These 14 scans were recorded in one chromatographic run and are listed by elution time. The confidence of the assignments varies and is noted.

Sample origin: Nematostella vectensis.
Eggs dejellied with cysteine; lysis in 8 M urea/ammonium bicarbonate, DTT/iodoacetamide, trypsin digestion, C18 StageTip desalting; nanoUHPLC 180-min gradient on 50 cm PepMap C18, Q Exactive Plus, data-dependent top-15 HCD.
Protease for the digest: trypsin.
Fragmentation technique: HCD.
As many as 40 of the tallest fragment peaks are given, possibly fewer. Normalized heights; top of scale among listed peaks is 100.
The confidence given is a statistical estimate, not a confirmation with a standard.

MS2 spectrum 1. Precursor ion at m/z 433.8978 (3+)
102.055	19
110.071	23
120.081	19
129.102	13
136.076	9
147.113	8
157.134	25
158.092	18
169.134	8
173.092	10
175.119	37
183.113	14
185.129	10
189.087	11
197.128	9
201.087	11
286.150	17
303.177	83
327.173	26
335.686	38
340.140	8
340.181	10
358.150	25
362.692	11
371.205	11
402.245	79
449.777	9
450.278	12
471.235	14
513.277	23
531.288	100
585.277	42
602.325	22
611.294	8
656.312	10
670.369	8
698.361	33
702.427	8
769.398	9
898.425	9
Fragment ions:
* 175.12 = y1 +R
* 303.18 = y3 +GA
* 402.25 = y4 +V
* 531.29 = y5 +E
* 602.33 = y6 +A
* 358.15 = b3 +GYH
* 471.24 = b4 +L
* 585.28 = b5 +N
* 698.36 = b6 +I
* 769.40 = b7 +A
* 158.09 = y1-17
* 286.15 = y3-17
* 513.28 = y5-18
* 340.14 = b3-18
* 670.37 = a6
* 157.13 = internal IA-28
* 173.09 = internal AE-28
* 185.13 = internal IA
* 201.09 = internal AE
* 102.06 = imm(E)
* 110.07 = imm(H)
* 136.08 = imm(Y)
Possible identities: {"GYHLNIAEVGAR": 0.99}

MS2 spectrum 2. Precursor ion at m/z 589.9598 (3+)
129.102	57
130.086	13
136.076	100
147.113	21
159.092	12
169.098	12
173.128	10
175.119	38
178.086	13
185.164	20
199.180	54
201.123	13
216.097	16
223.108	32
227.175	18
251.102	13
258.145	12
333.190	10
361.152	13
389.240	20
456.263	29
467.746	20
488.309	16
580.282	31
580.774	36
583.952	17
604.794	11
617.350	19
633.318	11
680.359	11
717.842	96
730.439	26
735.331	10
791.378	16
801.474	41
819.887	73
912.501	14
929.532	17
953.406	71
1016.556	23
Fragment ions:
* 175.12 = y1 +R
* 604.79 = y9^2
* 717.84 = y11^2 +PE
* 791.38 = y12^2 +F
* 819.89 = y13^2 +G
* 333.19 = b3 +KGF
* 169.10 = b2-17
* 583.95 = prec-17^3
Possible identities: {"KGFPEMLFQDRNER selected as M+1": 0.90}

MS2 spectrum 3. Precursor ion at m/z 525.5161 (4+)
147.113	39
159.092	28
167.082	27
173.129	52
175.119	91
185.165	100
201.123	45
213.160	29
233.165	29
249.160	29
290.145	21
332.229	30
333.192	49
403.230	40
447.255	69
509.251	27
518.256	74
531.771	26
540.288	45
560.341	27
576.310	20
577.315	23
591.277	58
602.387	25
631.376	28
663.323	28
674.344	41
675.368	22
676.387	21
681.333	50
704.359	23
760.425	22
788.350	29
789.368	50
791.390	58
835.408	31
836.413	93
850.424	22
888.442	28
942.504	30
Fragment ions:
* 175.12 = y1 +R
* 290.15 = y2 +D
* 403.23 = y3 +I
* 518.26 = y4 +D
* 674.34 = y6 +GV
* 789.37 = y7 +D
* 888.44 = y8 +V
* 942.50 = b8
* 540.29 = b9^2 +H
* 531.77 = b9-17^2
Possible identities: {"KYSHVDLVHMVDGVDIDR selected as M+1": 0.99}

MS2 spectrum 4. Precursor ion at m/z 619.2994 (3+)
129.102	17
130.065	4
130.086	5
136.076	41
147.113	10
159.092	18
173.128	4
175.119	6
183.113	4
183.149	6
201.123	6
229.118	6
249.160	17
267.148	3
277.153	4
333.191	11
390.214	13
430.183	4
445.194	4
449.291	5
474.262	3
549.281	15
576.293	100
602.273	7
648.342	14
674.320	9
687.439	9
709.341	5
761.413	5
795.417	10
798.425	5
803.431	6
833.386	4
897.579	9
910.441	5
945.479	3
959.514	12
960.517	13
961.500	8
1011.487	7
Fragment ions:
* 175.12 = y1 +R
* 474.26 = y4 +IEG
* 648.34 = y6 +SS
* 761.41 = y7 +L
* 136.08 = imm(Y)
Possible identities: {"C(cam)FPNQQGYVLSSIEGR selected as M+1": 0.65}

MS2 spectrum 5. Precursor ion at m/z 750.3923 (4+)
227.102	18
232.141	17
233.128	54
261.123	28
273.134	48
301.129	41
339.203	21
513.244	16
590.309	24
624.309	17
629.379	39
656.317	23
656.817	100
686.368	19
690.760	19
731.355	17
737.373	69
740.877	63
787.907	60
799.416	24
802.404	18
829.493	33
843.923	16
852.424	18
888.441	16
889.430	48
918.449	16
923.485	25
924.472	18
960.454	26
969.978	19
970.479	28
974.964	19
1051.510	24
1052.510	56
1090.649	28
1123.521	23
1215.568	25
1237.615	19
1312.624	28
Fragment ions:
* 232.14 = y2 +GR
* 590.31 = y5 +NML
* 737.37 = y6 +F
* 923.49 = y8 +SV
Possible identities: {"QKPKPVNIPSALLSNEENDSVFNMLGR selected as M+1": 0.55}

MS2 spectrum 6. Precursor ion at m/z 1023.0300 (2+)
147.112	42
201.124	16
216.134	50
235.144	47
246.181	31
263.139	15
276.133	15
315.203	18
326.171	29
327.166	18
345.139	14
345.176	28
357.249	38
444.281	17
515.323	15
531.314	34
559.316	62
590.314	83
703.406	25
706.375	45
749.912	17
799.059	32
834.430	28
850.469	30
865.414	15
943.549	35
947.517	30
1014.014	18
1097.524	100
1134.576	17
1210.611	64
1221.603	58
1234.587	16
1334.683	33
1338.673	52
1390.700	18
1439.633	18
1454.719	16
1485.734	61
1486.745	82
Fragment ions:
* 147.11 = y1 +K
* 246.18 = y2 +V
* 590.31 = y5 +SQE
* 703.41 = y6 +I
* 850.47 = y7 +F
* 1097.52 = y9 +SC(cam)
* 1210.61 = y10 +L
* 1338.67 = y11 +Q
* 1485.73 = y12 +F
* 216.13 = b2 +SK
* 345.18 = b3 +E
* 559.32 = b5 +TL
* 706.38 = b6 +F
* 834.43 = b7 +Q
* 947.52 = b8 +L
* 1454.72 = b12
* 327.17 = b3-18
* 531.31 = a5
* 1014.01 = prec-17^2
* 201.12 = internal LS
* 276.13 = internal FQ
* 345.14 = internal SQE
* 1486.75 = y12 13C
Possible identities: {"SKETLFQLSC(cam)FISQEVK selected as M+1": 0.99}

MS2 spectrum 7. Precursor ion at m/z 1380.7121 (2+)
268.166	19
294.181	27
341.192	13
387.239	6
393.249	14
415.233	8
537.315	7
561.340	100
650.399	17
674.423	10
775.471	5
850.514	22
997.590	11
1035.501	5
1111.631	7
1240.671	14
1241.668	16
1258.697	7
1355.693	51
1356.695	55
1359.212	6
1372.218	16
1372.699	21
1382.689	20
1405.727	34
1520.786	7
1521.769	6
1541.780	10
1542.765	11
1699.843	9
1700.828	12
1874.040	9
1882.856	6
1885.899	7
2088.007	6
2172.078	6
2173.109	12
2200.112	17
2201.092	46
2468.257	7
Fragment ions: no assignments
Possible identities: unidentified

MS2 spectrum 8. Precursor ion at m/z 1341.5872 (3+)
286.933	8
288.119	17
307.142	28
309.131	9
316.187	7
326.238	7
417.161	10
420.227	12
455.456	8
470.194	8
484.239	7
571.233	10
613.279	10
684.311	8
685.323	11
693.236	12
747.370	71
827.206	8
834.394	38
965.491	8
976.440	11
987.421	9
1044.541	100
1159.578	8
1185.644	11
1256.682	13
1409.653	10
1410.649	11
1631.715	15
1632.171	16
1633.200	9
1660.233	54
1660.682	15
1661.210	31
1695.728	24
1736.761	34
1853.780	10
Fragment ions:
* 307.14 = y2 +C(cam)K
* 420.23 = y3 +L
* 747.37 = y6 +PTE
* 834.39 = y7 +S
* 1044.54 = y9 +PL
* 1159.58 = y10 +D
* 1409.65 = y12 +SY
* 1736.76 = y15 +PDD
* 976.44 = y17^2 +SK
* 1410.65 = y23^2
* 1631.72 = y27^2
* 1660.23 = y28^2 +G
* 1695.73 = y29^2 +A
* 316.19 = b3 +TIT
* 484.24 = b5-18
* 613.28 = b6-18
* 684.31 = b7-18
* 288.12 = internal TGE
* 417.16 = internal TGEE
* 693.24 = internal PDDSYD
Possible identities: {"TITGEEAGPDN(deam)DEYGWWFSKPDDSYDPLSPTELC(cam)K selected as M+2": 0.65, "TITGEEAGPDNDEYGWWFSKPDDSYDPLSPTELC(cam)K selected as M+3": 0.20}
The 1 Da shift has two readings: isotope or deamidation.

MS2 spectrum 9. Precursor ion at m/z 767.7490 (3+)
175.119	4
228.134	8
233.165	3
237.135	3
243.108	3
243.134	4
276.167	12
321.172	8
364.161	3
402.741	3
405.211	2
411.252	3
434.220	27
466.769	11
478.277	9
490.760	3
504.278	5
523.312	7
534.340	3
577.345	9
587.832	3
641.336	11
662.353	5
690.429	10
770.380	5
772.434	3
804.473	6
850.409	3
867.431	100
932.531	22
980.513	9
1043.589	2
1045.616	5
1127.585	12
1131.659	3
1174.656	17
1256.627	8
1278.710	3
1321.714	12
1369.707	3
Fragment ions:
* 175.12 = y1 +R
* 276.17 = y2 +T
* 405.21 = y3 +E
* 504.28 = y4 +V
* 641.34 = y5 +H
* 321.17 = y5^2
* 770.38 = y6 +E
* 867.43 = y7 +P
* 434.22 = y7^2
* 980.51 = y8 +I
* 490.76 = y8^2
* 1127.59 = y9 +F
* 1256.63 = y10 +E
* 1369.71 = y11 +L
* 228.13 = b2 +(carb)-LA
* 478.28 = b4 +LH
* 577.35 = b5 +V
* 690.43 = b6 +L
* 804.47 = b7 +N
* 402.74 = b7^2
* 932.53 = b8 +Q
* 466.77 = b8^2
* 1045.62 = b9 +L
* 523.31 = b9^2
* 1174.66 = b10 +E
* 587.83 = b10^2
* 850.41 = y7-17
* 237.14 = internal HV
* 243.11 = internal NQ
* 243.13 = internal LE
* 364.16 = internal PEH
Possible identities: {"(carb)-LALHVLNQLEFIPEHVETR": 0.85}

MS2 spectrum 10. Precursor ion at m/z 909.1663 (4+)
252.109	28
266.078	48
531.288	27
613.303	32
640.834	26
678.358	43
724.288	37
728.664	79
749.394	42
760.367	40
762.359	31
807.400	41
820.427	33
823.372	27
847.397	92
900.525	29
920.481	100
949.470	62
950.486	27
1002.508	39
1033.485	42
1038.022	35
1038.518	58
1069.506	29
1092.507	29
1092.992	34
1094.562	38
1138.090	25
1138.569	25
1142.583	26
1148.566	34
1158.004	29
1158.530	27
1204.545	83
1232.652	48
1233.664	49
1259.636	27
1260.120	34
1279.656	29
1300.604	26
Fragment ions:
* 613.30 = y5
* 760.37 = y6 +F
* 847.40 = y7 +S
* 1033.49 = y8 +W
* 1204.55 = y10 +GN
* 252.11 = b2 +HN
* 724.29 = b6
* 728.66 = b18^3
* 1158.00 = b19^2 +M
* 1300.60 = y11-17
Possible identities: {"HNDLEDVGKDVYHHTFFEMLGNWSFGDFFK selected as M+2": 0.90}

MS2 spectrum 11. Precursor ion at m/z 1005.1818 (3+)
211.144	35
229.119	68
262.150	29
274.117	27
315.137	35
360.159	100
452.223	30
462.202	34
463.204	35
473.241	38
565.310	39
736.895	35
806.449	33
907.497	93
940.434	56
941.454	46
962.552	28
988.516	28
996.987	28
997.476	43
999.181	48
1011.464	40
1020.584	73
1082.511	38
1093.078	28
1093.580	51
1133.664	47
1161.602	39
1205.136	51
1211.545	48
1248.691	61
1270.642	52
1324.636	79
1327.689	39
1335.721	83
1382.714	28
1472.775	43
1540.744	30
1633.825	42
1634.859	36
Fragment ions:
* 452.22 = y3 +YNR
* 565.31 = y4 +L
* 806.45 = y6 +QI
* 907.50 = y7 +T
* 1020.58 = y8 +L
* 1133.66 = y9 +I
* 1248.69 = y10 +D
* 1335.72 = y11 +S
* 1472.78 = y12 +H
* 736.90 = y12^2
* 1093.08 = y18^2
* 1161.60 = y19^2 +H
* 1270.64 = y21^2 +MS
* 229.12 = b2 +DL
* 360.16 = b3 +M
* 473.24 = b4 +L
* 941.45 = b8
* 1540.74 = b13
* 940.43 = b16^2 +HSD
* 463.20 = internal MLMS
* 1093.58 = y18^2 13C
Possible identities: {"DLMLMSHLQETIQHSDILTQILYNR selected as M+1": 0.99}

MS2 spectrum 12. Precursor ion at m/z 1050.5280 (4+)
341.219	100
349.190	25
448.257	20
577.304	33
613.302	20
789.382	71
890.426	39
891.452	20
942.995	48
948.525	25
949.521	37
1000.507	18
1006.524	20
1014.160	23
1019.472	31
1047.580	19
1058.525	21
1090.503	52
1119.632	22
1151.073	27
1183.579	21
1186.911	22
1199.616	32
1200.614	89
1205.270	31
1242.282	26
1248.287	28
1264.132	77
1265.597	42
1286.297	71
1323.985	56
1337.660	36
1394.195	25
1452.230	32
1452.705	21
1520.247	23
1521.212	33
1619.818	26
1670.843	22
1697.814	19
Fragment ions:
* 349.19 = y3 +AMK
* 448.26 = y4 +V
* 577.30 = y5 +E
* 789.38 = y7 +PD
* 890.43 = y8 +T
* 1019.47 = y9 +E
* 1090.50 = y10 +A
* 943.00 = y18^2
* 1000.51 = y19^2 +D
* 1151.07 = y22^2 +SVD
* 1264.13 = y24^2 +PE
* 1337.66 = y25^2 +F
* 1394.20 = y26^2 +I
* 1520.25 = y28^2 +HD
* 1205.27 = y34^3
* 1286.30 = y36^3 +DQ
* 1323.99 = y37^3 +L
* 341.22 = b3 +NLL
* 1670.84 = b15
Possible identities: {"NLLDQGYGVVVHDIFPESVDDLRQLGAGVAETPDEVAMK selected as M+2": 0.90}

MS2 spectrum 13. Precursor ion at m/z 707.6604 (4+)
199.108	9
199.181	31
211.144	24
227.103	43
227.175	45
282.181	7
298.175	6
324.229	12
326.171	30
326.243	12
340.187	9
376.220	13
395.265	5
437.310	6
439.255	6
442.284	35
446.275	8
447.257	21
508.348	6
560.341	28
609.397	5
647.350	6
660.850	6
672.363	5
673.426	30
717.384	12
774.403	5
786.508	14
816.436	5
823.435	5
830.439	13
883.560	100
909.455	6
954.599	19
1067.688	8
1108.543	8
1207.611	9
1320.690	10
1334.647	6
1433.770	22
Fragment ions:
* 376.22 = y3 +TQK
* 447.26 = y4 +A
* 560.34 = y5 +L
* 673.43 = y6 +I
* 786.51 = y7 +L
* 883.56 = y8 +P
* 442.28 = y8^2
* 954.60 = y9 +A
* 1067.69 = y10 +L
* 227.18 = b2 +IL
* 326.24 = b3 +V
* 1320.69 = b12
* 660.85 = b12^2
* 1433.77 = b13 +L
* 830.44 = b15^2 +PE
* 199.18 = a2
* 199.11 = internal PE-28
* 211.14 = internal LP
* 227.10 = internal PE
* 282.18 = internal LAP
* 324.23 = internal PLI
* 326.17 = internal PEV
* 340.19 = internal LPE
* 395.27 = internal LAPL
* 437.31 = internal PLIL
* 439.26 = internal LPEV
* 446.28 = internal KGFL
* 508.35 = internal PLILA
* 609.40 = internal PLILAT
Possible identities: {"ILVAQNDAYKGFLPEVLAPLILATQK selected as M+2": 0.99}

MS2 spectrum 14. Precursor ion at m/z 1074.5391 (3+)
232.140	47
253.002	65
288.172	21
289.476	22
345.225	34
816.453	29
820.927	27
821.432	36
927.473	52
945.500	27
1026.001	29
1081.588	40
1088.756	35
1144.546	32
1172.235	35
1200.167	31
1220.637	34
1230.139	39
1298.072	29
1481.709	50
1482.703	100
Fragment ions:
* 232.14 = y2 +GR
* 345.23 = y3 +L
* 816.45 = y8
* 945.50 = y9 +E
* 1220.64 = y11 +FQ
* 1481.71 = y13 +TC(cam)
* 820.93 = b15^2
* 821.43 = b15^2 13C
* 1482.70 = y13 13C
Possible identities: {"LILSAHLADFTGSQWVTC(cam)FQESAEALLGR selected as M+1": 0.90}